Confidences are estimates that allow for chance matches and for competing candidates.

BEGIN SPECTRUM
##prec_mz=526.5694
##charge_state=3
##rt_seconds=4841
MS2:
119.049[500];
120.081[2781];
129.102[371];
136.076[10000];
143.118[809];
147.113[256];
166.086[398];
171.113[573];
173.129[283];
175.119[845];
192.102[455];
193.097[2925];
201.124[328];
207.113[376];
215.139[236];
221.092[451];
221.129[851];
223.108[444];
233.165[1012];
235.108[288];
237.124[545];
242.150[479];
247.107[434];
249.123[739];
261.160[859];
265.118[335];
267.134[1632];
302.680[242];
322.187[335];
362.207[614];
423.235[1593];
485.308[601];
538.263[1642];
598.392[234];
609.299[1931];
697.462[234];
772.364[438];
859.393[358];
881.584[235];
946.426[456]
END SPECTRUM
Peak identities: 175.119 [y1], 322.187 [y2], 423.235 [y3], 538.263 [y4], 609.299 [y5], 772.364 [y6], 859.393 [y7], 946.426 [y8], 221.092 [b2], 193.097 [a2], 207.113 [int(FS-28)], 221.129 [int(TF-28)], 235.108 [int(FS)], 237.124 [int(YT-28)], 247.107 [int(YT-18)], 249.123 [int(TF)], 265.118 [int(YT)], 120.081 [imm F], 136.076 [imm Y]
Shortlist:
#1 GYYTFSSYADTFR: 99%
Modifications: none
Formula: C74H96N16O23
Theoretical neutral mass: 1576.6834 Da
Bond coverage: 9 of 12
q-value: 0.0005
Neutral mass: 1576.686 Da
Stretches of unproven order: G1-Y2, Y3-F5

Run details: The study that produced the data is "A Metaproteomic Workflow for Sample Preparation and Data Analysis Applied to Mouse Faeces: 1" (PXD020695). Recorded for this sample: organism: mouse gut metagenome; material: faeces. The peptides result from digestion with trypsin. The instrument was Q Exactive HF, and the fragmentation method was HCD.